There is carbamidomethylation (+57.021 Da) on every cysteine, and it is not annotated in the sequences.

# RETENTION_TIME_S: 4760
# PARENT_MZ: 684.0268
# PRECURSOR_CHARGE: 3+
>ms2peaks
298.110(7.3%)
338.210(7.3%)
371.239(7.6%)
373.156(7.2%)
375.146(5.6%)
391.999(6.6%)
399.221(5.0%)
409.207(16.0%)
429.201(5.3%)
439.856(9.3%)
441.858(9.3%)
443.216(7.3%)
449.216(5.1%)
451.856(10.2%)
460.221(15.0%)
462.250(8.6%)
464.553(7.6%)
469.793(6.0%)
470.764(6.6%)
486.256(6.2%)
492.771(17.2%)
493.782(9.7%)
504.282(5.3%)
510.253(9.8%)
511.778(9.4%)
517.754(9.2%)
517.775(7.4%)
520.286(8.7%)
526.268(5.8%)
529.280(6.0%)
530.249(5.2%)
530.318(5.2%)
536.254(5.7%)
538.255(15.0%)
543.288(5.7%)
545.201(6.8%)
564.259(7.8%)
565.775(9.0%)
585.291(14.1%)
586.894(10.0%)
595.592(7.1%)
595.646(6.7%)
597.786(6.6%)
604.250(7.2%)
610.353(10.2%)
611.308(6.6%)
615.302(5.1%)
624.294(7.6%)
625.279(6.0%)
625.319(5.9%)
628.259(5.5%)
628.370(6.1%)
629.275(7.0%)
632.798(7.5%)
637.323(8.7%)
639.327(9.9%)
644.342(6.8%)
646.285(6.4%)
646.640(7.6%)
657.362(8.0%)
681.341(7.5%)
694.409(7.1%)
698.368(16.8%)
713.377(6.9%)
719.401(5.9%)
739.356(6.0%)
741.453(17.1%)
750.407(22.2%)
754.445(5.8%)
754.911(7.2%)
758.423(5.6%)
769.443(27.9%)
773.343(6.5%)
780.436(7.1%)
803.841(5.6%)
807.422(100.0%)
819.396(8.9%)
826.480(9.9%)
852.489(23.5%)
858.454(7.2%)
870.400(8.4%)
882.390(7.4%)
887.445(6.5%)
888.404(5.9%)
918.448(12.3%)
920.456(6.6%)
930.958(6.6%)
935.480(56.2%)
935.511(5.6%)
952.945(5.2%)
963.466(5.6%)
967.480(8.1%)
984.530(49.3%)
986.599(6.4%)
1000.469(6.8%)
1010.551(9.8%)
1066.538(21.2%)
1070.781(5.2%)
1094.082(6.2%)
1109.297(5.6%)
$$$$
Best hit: VKLEGELTNMQGLVEDFK (fairly confident)
Mods: none | Elemental formula: C90H148N22O30S | Calculated monoisotopic mass: 2049.0452 Da | Error: +6.5 ppm | Backbone bonds with an ion: 8 of 17 | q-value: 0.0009 | Observed mass: 2049.059 Da | Order not fixed by the main ion series: V1-L7, T8-N9, D16-K18
What each peak is: int GLVE = 399.22; y3 = 409.21; int LTNM = 460.22; b9 2+ = 492.77; y4 = 538.26; y11-NH3 2+ = 632.80; y5 = 637.32; b6-NH3 = 639.33; b13-H2O 2+ = 698.37; a7 = 741.45; y6 = 750.41; b7 = 769.44; y7 = 807.42; b8-H2O = 852.49; y8-NH3 = 918.45; y8 = 935.48; y17-NH3 2+ = 967.48; b9 = 984.53; y9 = 1066.54

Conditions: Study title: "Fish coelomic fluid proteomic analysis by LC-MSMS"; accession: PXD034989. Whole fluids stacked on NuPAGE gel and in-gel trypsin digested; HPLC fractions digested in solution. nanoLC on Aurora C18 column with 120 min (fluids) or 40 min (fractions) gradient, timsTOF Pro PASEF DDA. Proteolysis was carried out with trypsin. Instrument of acquisition: timsTOF Pro.